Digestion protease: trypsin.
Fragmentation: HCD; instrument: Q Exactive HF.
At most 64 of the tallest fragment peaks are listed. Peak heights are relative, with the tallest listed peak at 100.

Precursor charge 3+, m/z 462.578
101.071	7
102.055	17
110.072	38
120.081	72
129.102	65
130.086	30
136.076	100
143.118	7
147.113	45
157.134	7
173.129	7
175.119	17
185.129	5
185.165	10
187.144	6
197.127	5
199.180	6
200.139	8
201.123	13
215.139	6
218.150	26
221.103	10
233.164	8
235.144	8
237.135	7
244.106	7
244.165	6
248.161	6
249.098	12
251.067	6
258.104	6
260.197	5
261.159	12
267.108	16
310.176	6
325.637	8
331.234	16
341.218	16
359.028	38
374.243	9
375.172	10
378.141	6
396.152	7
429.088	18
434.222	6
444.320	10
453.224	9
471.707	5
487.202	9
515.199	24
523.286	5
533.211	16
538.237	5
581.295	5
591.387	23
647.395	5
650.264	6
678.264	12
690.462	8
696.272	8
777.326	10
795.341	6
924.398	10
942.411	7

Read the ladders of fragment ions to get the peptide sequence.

Precursor (3+) at m/z 462.578: neutral mass 1384.712 Da.

Series: y; read from: C-terminus; start: water plus a proton (19.018):
y1 147.113: +128.095 = K
y2 218.150: +71.037 = A
y3 331.234: +113.084 = L/I
y4 444.320: +113.086 = L/I
y5 591.387: +147.067 = F
From the final y ion to the whole peptide (MH+): 794.33 = a gap, not read here

b series, read from the N-terminus, beginning at a proton (1.007):
b2 267.108: +266.101 = a mass that would fit E + H
b3 396.152: +129.044 = E
b4 533.211: +137.059 = H
b5 696.272: +163.061 = Y
b6 795.341: +99.069 = V
b7 942.411: +147.070 = F

Reading, N- to C-terminus: <gap 266.101>EHYVFLLAK (unresolved stretches are given as masses). L is written for L/I.

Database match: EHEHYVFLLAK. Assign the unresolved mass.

EH weighs 266.102, for the gap of 266.101.
Calculated mass 1384.714 Da; observed 1384.712 Da.

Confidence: 99%
Ions assigned: a1 (102.055); imm(H) (110.072); imm(F) (120.081); y1-H2O (129.102); y1-NH3 (130.086); imm(Y) (136.076); y1 (147.113); internal LA-CO (157.134); internal LA (185.129); y2-H2O (200.139); y2-NH3 (201.123); y2 (218.150); internal FL-CO (233.164); b2-H2O (249.098); b4-H2O++ (258.104); internal FL (261.159); b2 (267.108); y3 (331.234); internal FLL (374.243); b3-H2O (378.141); b3 (396.152); y4 (444.320); b7++ (471.707); b4-H2O (515.199); b4 (533.211); y5 (591.387); b5-H2O (678.264); b5 (696.272); b6-H2O (777.326); b6 (795.341); b7-H2O (924.398); b7 (942.411)